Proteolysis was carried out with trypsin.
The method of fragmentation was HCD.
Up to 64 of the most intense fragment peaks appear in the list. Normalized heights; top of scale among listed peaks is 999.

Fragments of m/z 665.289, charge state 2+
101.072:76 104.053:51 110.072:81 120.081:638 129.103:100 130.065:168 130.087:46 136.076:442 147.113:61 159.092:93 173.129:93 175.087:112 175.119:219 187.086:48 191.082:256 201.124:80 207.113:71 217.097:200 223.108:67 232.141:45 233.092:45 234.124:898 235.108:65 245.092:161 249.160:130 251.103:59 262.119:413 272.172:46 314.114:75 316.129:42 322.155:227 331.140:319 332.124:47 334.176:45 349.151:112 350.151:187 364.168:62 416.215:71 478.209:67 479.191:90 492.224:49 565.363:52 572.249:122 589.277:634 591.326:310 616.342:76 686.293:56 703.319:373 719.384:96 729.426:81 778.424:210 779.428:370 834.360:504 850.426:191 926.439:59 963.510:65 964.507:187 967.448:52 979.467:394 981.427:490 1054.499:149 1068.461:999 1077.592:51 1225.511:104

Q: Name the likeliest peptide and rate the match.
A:
* NFSFMNPGMER [99%]

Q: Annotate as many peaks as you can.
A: 104.053 is imm. M; 120.081 is imm. F; 175.119 is y1; 207.113 is int FS-CO; 217.097 is int FS-H2O; 234.124 is a2; 235.108 is int FS; 245.092 is b2-NH3; 262.119 is b2; 331.140 is b3-H2O; 332.124 is b3-NH3; 349.151 is b3; 478.209 is b4-H2O; 479.191 is b4-NH3; 492.224 is y4; 572.249 is y5-NH3; 589.277 is y5; 686.293 is y6-NH3; 703.319 is y6; 834.360 is y7; 981.427 is y8; 1068.461 is y9

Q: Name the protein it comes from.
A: Protein kinase C theta type (PRKCQ, Q04759), residues 693 to 703.

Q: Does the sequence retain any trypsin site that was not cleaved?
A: The peptide contains none.